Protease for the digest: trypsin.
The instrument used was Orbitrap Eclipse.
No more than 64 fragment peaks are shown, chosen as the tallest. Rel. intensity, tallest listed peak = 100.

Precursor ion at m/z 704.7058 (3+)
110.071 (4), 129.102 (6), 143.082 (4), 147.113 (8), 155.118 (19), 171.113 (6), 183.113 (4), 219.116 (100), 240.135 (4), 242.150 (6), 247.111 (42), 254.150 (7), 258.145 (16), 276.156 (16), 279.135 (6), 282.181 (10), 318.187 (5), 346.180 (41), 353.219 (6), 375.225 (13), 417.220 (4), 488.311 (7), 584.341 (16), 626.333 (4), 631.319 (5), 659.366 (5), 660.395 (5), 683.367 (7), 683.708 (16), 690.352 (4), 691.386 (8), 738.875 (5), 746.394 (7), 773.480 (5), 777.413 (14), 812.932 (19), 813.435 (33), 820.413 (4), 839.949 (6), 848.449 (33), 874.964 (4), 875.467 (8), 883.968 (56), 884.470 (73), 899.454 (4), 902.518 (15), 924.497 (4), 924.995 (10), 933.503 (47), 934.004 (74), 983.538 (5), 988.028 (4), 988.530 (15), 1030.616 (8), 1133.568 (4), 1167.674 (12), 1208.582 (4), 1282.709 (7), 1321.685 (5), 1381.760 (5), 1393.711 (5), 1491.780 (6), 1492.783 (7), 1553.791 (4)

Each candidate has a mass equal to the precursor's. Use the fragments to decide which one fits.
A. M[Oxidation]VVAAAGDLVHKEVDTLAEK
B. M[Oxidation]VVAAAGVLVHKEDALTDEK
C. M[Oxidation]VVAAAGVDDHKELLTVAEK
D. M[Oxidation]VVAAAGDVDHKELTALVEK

D.

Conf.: 99%
Ion assignments: y(1) at 147.113, y(2) at 276.156, y(3) at 375.225, y(4) at 488.311, y(6) at 660.395, y(7) at 773.480, y(8) at 902.518, y(9) at 1030.616, y(10) at 1167.674, y(10)^2 at 584.341, y(11) at 1282.709, y(12) at 1381.760, y(12)^2 at 691.386, y(14)^2 at 777.413, y(15)^2 at 812.932, y(16)^2 at 848.449, y(17)^2 at 883.968, y(18)^2 at 933.503, b(2) at 247.111, b(3) at 346.180, b(4) at 417.220, y(1)-H2O at 129.102, y(2)-H2O at 258.145, y(17)-H2O^2 at 874.964, y(18)-H2O^2 at 924.497, y(18)-NH3^2 at 924.995, b(2)-CH4SO at 183.113, b(3)-CH4SO at 282.181, b(4)-CH4SO at 353.219, a(2) at 219.116, a(3) at 318.187, internal AA at 143.082, internal VA at 171.113, internal VAA at 242.150, H immonium at 110.071, y(15)^2 isotope at 813.435, y(17)^2 isotope at 884.470, y(18)^2 isotope at 934.004